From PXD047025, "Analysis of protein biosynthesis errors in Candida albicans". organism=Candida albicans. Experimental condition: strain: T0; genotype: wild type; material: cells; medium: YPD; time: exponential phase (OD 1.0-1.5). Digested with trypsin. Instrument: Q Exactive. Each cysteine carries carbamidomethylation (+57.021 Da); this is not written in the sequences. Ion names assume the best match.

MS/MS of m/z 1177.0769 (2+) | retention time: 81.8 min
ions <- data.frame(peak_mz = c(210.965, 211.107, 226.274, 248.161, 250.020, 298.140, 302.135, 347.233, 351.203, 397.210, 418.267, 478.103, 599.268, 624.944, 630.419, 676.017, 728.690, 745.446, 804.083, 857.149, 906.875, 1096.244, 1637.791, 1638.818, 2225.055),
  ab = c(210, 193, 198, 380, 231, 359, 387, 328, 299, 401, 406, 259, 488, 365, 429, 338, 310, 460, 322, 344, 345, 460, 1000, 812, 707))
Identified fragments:
- 211.11: b2-18
- 248.16: y2
- 298.14: b3-18
- 302.14: internal-SVD
- 347.23: y3
- 397.21: b4-18
- 418.27: y4
- 599.27: b6-18
- 630.42: y6
- 745.45: y7
Interpretation: EVSVDSVFEQDEMIDVIAVTK, 0.90
Mods: none
Elemental formula: C102H165N23O38S
Monoisotopic mass: 2352.1407 Da
Precursor error: -0.6 ppm
Explained intensity: 38%
Bond coverage: 5 of 20
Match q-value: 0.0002
Source protein: Large ribosomal subunit protein uL3 (RPL3, Q59LS1)
Protein positions: 202-222
Precursor neutral mass: 2352.139 Da
Residues the ladder does not order: E1-I14, V16-I17, T20-K21